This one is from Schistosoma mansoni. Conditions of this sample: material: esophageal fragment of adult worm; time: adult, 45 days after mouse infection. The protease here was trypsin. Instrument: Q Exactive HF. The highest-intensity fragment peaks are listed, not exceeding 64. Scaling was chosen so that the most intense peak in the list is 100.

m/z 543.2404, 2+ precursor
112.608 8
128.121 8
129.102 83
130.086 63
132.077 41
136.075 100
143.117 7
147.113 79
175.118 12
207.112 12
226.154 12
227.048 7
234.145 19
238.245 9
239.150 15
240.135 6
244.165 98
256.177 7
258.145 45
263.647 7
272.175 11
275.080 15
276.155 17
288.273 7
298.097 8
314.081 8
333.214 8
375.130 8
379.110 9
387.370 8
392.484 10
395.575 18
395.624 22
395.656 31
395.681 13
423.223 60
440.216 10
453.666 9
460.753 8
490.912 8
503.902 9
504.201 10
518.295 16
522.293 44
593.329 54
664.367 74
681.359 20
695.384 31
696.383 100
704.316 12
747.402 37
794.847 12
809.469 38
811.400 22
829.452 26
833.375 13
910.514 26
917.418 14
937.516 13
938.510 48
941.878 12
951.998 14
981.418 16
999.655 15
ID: NC(+57.02)M(+15.99)AAVFEK [high]
Elemental formula: C45H72N12O15S2
Precursor mass error: -1.8 ppm
Intensity explained: 37%
Order not fixed by the main ion series: N1-C2
Ion assignments:
- y1, 147.11
- y2, 276.16
- y3, 423.22
- y4, 522.29
- y5, 593.33
- y6, 664.37
- y7, 811.40
- b2, 275.08
- y1-H2O, 129.10
- y1-NH3, 130.09
- y2-H2O, 258.15
- y7-CH4SO, 747.40
- internal C(+57.02)M(+15.99)A, 379.11